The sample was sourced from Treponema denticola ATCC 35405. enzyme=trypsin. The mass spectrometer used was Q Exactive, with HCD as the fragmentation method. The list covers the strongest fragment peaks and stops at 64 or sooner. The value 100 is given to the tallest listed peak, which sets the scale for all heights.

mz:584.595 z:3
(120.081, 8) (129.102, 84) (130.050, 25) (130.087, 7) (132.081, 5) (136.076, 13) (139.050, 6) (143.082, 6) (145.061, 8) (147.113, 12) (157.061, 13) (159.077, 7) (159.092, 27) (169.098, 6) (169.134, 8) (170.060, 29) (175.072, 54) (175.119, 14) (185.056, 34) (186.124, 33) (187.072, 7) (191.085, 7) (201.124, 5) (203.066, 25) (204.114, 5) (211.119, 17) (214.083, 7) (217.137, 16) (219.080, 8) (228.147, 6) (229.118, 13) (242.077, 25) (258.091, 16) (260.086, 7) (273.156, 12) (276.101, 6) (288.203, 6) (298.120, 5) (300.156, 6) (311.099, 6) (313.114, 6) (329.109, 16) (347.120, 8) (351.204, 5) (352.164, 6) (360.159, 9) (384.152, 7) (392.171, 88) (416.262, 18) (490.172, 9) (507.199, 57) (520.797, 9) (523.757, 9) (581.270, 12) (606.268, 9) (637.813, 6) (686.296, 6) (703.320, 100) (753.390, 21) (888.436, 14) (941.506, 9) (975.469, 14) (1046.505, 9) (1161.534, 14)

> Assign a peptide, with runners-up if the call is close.
DSGSMIDASGKPVN(+0.98)GC(+57.02)R [firm, 99%]

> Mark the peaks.
int SG (145.061), int AS (159.077), a2 (175.072), y1 (175.119), b2-H2O (185.056), int GK (186.124), int DA (187.072), int SM-CO (191.085), int ID-CO (201.124), b2 (203.066), int SM (219.080), int ID (229.118), b3-H2O (242.077), int GSM-H2O (258.091), b3 (260.086), int SGK (273.156), int GSM (276.101), int IDA (300.156), b4-H2O (329.109), b4 (347.120), y6 2+ (352.164), int MID (360.159), y3 (392.171), y4-NH3 (490.172), y4 (507.199), y10 2+ (523.757), y11 2+ (581.270), y5 (606.268), y12 2+ (637.813), y6-NH3 (686.296), y6 (703.320), y8 (888.436), y9 (975.469), y10 (1046.505), y11 (1161.534)

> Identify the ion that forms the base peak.
At m/z 703.320 the ion is y6, which denotes the last 6 residues (PVNGCR), charge 1+.